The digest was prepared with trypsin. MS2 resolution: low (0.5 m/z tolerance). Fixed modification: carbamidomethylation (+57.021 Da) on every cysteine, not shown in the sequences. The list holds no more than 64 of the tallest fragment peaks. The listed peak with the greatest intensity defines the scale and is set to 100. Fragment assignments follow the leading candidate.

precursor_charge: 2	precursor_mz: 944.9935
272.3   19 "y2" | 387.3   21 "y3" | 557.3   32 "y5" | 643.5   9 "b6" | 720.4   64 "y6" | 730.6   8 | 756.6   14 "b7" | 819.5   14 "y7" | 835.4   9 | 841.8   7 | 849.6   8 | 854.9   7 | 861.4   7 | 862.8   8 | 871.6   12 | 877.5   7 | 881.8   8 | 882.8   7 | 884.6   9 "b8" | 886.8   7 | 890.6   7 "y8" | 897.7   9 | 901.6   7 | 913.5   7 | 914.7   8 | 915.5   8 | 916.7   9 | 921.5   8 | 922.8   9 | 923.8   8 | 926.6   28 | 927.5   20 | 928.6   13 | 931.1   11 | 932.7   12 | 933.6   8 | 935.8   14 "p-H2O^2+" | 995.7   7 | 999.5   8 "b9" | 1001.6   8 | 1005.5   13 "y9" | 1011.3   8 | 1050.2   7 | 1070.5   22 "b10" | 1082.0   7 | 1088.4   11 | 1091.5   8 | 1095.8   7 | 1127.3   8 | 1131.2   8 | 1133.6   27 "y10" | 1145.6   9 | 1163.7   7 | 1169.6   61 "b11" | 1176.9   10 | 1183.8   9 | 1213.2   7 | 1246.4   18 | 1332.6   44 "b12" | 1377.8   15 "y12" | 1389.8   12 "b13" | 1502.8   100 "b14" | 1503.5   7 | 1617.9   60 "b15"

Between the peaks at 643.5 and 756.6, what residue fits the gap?
The distance between the peaks is 113.1, which fits the residue mass of leucine or isoleucine (L/I), 113.1.

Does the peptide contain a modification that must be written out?
None.

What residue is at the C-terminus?
R = arginine.

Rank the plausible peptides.
DLLAVMIQDAVYGLDPR
Posterior probability: 0.99
Other possibilities: nothing close

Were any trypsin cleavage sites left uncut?
No, none.

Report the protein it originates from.
ER membrane protein complex subunit 1 (CGI_10002987, K1RUM2), residues 147 to 163; number of other genes with the same peptide: 2.